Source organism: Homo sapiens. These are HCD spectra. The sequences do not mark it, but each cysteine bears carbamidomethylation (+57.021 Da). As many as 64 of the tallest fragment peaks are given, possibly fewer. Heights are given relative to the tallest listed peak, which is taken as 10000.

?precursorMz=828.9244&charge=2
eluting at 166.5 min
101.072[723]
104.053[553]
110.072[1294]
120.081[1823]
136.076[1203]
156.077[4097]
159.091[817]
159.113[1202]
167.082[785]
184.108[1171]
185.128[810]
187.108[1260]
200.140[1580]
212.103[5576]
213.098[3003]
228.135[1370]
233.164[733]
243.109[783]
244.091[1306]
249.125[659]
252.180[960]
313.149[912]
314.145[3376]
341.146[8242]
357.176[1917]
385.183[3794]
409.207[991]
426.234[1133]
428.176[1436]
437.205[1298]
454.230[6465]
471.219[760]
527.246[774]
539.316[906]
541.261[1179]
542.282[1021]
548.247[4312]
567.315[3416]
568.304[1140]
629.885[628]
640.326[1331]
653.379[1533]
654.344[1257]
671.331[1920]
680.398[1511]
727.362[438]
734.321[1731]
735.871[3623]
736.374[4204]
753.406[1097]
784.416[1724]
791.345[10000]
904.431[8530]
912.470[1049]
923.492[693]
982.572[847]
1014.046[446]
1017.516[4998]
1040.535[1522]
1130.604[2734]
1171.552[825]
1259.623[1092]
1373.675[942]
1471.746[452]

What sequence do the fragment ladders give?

The neutral mass calculated from the precursor m/z 828.9244 and charge 2+ is 1655.834 Da.

The y series goes from the C-terminus, and its starting value is water plus a proton (19.018):
y1 156.077: +137.059 = H
y2 213.098: +57.021 = G
y3 314.145: +101.047 = T
y4 385.183: +71.038 = A
y5 548.247: +163.064 = Y
y6 734.321: +186.074 = W
y7 791.345: +57.024 = G
y8 904.431: +113.086 = L/I
y9 1017.516: +113.085 = L/I
y10 1130.604: +113.088 = L/I
y12 1373.675: +243.071 = tentatively D + Q, or E + N, order unknown
Whole peptide (MH+) minus the last y ion: 283.17 = an unread stretch

We read the b series from the N-terminus, starting from a proton (1.007):
b2 187.108: +186.101 = tentatively S + V, order unknown
b? 527.246: +340.138 = an unread stretch
b? 640.326: +113.080 = L/I
b? 753.406: +113.080 = L/I

Joining the ladders at b 187.108 and y 1373.675: 97.07 = P

Putting the steps together: [gap 186.101]P[gap 243.071]LLLGWYATGH. This is not a full sequence. I and L are not distinguished.

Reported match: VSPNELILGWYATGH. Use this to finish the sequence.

Gap 186.101 -> VS (186.100)
Gap 243.071 -> NE (243.086)
Its calculated mass is 1655.831 Da, and the precursor gives 1655.834.

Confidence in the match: 0.99
Interpreted peaks:
110.072	imm(H)
136.076	imm(Y)
156.077	y1
159.091	imm(W)
159.113	a2
184.108	PN-CO internal
187.108	b2
212.103	PN internal
213.098	y2
244.091	NE internal
314.145	y3
341.146	PNE internal
357.176	NEL internal
385.183	y4
428.176	SPNE internal
454.230	PNEL internal
527.246	b5
548.247	y5
567.315	PNELI internal
640.326	b6
680.398	PNELIL internal
727.362	y13-NH3^2+
734.321	y6
735.871	y13^2+
736.374	y13^2+ isotope
753.406	b7
791.345	y7
904.431	y8
1017.516	y9
1130.604	y10
1373.675	y12